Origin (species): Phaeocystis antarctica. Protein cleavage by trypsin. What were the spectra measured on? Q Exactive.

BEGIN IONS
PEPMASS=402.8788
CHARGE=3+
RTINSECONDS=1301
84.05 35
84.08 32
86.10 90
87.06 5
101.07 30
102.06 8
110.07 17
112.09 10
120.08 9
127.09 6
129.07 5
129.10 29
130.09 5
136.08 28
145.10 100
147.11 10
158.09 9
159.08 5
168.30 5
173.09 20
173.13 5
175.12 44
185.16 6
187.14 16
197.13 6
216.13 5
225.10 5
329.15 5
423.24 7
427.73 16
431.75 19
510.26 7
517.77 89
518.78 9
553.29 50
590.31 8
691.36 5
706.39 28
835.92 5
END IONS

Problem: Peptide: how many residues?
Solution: Peptide length = 11 residues.

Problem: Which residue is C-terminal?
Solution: R, that is, arginine.

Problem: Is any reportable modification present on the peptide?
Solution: No reportable modification.

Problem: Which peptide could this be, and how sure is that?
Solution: TAGDRPVATYR, probability 0.99

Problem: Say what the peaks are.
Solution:
* 101.07 = int(AG-CO)
* 112.09 = immonium R-NH3
* 129.07 = int(AG)
* 136.08 = immonium Y
* 145.10 = a2
* 158.09 = y1-NH3
* 173.09 = b2
* 175.12 = y1
* 197.13 = int(PV)
* 329.15 = int(GDR)
* 423.24 = y7-NH3²⁺
* 431.75 = y7²⁺
* 510.26 = y4
* 517.77 = y9²⁺
* 553.29 = y10²⁺
* 706.39 = y6

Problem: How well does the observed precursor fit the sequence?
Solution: By calculation the m/z is 402.8790, which means an error of -0.6 ppm.

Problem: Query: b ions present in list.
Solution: b2.

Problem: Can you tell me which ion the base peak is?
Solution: It is a2 at m/z 145.10: the first 2 residues (TA), charge 1+, minus CO.